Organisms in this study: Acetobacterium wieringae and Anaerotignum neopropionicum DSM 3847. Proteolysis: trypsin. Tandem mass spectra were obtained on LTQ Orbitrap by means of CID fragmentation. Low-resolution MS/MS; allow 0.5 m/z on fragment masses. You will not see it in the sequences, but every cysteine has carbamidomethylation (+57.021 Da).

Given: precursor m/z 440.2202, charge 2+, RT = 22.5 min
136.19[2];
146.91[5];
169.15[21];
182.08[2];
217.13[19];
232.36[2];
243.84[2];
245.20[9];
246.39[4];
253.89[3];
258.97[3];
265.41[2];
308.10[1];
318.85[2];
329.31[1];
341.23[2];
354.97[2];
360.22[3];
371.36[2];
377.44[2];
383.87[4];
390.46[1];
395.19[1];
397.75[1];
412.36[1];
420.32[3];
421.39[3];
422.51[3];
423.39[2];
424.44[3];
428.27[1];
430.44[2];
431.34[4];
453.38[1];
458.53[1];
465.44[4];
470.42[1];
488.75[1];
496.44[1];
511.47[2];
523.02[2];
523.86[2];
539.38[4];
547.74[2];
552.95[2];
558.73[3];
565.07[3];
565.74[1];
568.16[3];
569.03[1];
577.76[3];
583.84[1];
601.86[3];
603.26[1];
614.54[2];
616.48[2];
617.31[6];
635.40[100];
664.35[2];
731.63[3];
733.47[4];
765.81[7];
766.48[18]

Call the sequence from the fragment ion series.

The 2+ precursor at m/z 440.2202 corresponds to a neutral mass of 878.426 Da.

y ions: C-terminus first, starting mass water plus a proton (19.018):
y(n) 377.44: +358.42 = residues not identified by this step
y(n) 635.40: +257.96 = maybe E + E
y(n) 766.48: +131.08 = M
Mass difference, last y ion to MH+: 112.95 = L/I

Here is the b series, read from the N-terminus and starting from a proton (1.007):
b2 245.20: +244.19 = a gap (could be D + E, or F + P, or L/I + M, or M(+15.99) + P, in either order)
b(n) 733.47: +488.27 = residues not identified by this step
From the end of the b ladder to the whole peptide (MH+, less water): 127.95 = K/Q

The complement of y 377.44 lies 230.47 from b 733.47: a gap (could be D + D, or E + T, or M + V, in either order)

From these steps alone: LM[gap 257.96][gap 230.47](K/Q). L = Leu or Ile.

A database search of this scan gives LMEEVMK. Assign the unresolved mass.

- EE: calculated 258.085, observed 257.96
- VM: calculated 230.109, observed 230.47
Whole peptide: calculated 878.424 Da, measured 878.426.

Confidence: 98%
Peak assignments: [(377.44, "y3 +VMK"), (635.40, "y5 +EE"), (766.48, "y6 +M"), (245.20, "b2 +LM"), (733.47, "b6"), (360.22, "y3-NH3"), (617.31, "y5-H2O"), (217.13, "a2")]